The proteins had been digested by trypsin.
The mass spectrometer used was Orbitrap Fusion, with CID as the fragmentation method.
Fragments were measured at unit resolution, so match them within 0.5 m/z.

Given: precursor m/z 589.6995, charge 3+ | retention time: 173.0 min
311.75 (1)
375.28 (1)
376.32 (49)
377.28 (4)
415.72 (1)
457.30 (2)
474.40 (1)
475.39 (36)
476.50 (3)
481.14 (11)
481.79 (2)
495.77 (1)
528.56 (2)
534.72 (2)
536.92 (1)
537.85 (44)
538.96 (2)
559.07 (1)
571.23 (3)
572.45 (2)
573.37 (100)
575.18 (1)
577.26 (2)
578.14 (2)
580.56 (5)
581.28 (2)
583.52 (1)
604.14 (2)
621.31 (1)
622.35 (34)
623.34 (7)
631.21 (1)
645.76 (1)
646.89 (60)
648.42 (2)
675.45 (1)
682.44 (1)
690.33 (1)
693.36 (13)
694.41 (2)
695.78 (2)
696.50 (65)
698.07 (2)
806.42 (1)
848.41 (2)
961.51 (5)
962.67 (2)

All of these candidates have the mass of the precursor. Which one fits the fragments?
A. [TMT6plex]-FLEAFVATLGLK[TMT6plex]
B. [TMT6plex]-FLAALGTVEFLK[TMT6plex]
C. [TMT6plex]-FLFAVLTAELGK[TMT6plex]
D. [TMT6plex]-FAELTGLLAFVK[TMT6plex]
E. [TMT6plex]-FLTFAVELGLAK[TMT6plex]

Which one? D, [TMT6plex]-FAELTGLLAFVK[TMT6plex].

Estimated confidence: 0.99
Assigned peaks:
| m/z | ion |
|---|---|
| 573.37 | b9²⁺ |
| 696.50 | b11²⁺ |
| 646.89 | b10²⁺ |
| 376.32 | y1 |
| 537.85 | b8²⁺ |
| 475.39 | y2 |
| 622.35 | y3 |
| 693.36 | y4 |
| 481.14 | b7²⁺ |
| 623.34 | y3+i |
| 961.51 | b7 |
| 476.50 | y2+i |
| 848.41 | b6 |
| 577.26 | b3 |
| 694.41 | y4+i |
| 962.67 | b7+i |